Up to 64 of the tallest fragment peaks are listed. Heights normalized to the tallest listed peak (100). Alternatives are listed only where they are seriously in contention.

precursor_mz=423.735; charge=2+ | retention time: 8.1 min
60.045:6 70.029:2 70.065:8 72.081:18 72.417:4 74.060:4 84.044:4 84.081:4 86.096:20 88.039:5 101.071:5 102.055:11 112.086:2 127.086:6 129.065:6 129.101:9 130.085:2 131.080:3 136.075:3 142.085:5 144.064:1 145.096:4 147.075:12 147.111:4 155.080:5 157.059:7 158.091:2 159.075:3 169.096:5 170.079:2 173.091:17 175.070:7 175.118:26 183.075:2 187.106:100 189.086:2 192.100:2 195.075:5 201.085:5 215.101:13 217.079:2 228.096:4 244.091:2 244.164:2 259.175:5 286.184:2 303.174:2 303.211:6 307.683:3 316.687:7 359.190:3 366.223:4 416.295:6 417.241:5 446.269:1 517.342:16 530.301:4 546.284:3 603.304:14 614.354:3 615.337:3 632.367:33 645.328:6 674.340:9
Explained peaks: 175.118 [y1], 303.211 [y2], 416.295 [y3], 517.342 [y4], 259.175 [y4++], 632.367 [y5], 316.687 [y5++], 366.223 [y6++], 215.101 [b2], 158.091 [y1-NH3], 286.184 [y2-NH3], 614.354 [y5-H2O], 615.337 [y5-NH3], 307.683 [y5-H2O++], 88.039 [a1], 187.106 [a2], 189.086 [internal DT-CO], 217.079 [internal DT], 72.081 [immonium V], 74.060 [immonium T], 84.081 [immonium K-NH3], 86.096 [immonium L/I], 112.086 [immonium R-NH3]
Likeliest peptide: DVDTLKR
Match probability: 0.99
Chemical formula: C35H63N11O13
Matched intensity: 58%
Cleavages seen: 6 of 6
Measured neutral mass: 845.455 Da
Likely also present: SSAGELER, 2+, precursor 424.71. Ions: 175.070 [b2], 417.241 [y3], 546.284 [y4], 603.304 [y5], 674.340 [y6]

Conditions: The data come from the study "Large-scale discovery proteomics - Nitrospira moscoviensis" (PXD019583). The sample material stems from Nitrospira moscoviensis. Recorded for this sample: run type: fraction series; strain: M-1; genome: NZ_CP011801.1; material: cells; medium: NOB mineral salts medium with nitrite; setting: membrane bioreactor, steady state; extract: soluble protein fraction, high pH reversed-phase fractionated; fraction: high pH fraction 1. The enzyme used for digestion was trypsin. Which instrument? Q Exactive.